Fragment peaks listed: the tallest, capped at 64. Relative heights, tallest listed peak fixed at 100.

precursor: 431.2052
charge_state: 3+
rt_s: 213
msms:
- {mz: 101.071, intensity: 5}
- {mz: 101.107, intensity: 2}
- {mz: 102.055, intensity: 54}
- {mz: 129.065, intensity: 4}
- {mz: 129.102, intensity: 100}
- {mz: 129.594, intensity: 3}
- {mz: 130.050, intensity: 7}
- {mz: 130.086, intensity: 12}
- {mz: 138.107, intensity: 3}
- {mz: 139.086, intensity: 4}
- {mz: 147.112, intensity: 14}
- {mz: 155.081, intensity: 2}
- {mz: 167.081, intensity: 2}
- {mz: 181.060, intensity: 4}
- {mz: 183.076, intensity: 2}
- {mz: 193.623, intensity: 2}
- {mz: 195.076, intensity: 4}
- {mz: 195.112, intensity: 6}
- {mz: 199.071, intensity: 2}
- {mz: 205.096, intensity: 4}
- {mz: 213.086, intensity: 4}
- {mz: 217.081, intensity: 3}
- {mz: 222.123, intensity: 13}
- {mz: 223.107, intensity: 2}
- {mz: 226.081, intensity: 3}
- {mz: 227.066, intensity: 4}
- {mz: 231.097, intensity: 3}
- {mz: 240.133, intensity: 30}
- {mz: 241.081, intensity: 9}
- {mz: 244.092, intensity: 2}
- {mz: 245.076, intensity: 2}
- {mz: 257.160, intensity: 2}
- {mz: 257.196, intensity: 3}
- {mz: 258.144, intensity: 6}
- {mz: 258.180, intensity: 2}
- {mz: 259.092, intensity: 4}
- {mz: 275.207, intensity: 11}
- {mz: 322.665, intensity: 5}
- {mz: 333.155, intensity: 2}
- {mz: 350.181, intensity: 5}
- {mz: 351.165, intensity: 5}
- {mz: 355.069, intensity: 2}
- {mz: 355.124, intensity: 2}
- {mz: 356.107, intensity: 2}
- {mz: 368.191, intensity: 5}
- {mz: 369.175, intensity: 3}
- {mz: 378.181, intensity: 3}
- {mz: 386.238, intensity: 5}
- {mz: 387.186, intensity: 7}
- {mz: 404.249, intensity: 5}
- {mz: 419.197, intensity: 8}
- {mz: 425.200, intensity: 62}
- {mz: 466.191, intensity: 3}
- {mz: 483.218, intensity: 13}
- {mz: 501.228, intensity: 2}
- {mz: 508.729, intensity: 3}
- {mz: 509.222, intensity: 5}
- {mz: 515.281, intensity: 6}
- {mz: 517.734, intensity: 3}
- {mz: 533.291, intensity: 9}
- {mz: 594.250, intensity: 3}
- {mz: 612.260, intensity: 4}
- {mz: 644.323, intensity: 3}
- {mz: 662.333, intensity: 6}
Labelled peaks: 101.07: imm(Q) | 101.11: imm(K) | 102.06: a1 | 129.10: y1-H2O | 129.59: y2-NH3^2 | 130.09: y1-NH3 | 138.11: y2^2 | 147.11: y1 | 193.62: y3-H2O^2 | 217.08: int(DE-CO) | 227.07: int(DE-H2O) | 231.10: int(EE-CO) | 240.13: b2-H2O | 241.08: int(EE-H2O) | 244.09: int(QD) | 245.08: int(DE) | 257.16: int(KQ) | 257.20: y2-H2O | 258.14: b2 | 258.18: y2-NH3 | 259.09: int(EE) | 275.21: y2 | 322.67: y5-H2O^2 | 368.19: b3-H2O | 369.18: b3-NH3 | 386.24: y3-H2O | 387.19: y6-H2O^2 | 404.25: y3 | 425.20: precursor-H2O^3 | 483.22: b4-H2O | 501.23: b4 | 508.73: y8-H2O^2 | 509.22: y8-NH3^2 | 515.28: y4-H2O | 517.73: y8^2 | 533.29: y4 | 612.26: b5-H2O | 644.32: y5-H2O | 662.33: y5
Candidates, best first:
  EKQDEEEEKK 0.99
PTMs: none | Formula: C52H86N14O24 | Error: -0.1 ppm | Intensity explained: 81% | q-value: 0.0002 | Order not shown by the fragments: E1-K2, Q3-D4

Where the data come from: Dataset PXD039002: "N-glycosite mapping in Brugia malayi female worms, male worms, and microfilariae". The biological source of the sample is Brugia malayi. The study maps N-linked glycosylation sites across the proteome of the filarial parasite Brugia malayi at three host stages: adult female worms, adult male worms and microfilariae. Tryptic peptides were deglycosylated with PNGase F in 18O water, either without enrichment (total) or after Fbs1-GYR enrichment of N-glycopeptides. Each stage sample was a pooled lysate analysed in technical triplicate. Conditions of this sample: material: whole worms; time: adult male; treatment: PNGase F deglycosylation in 18O water; extract: total tryptic peptides (no enrichment). Enzyme: trypsin. Acquisition was done on Q Exactive.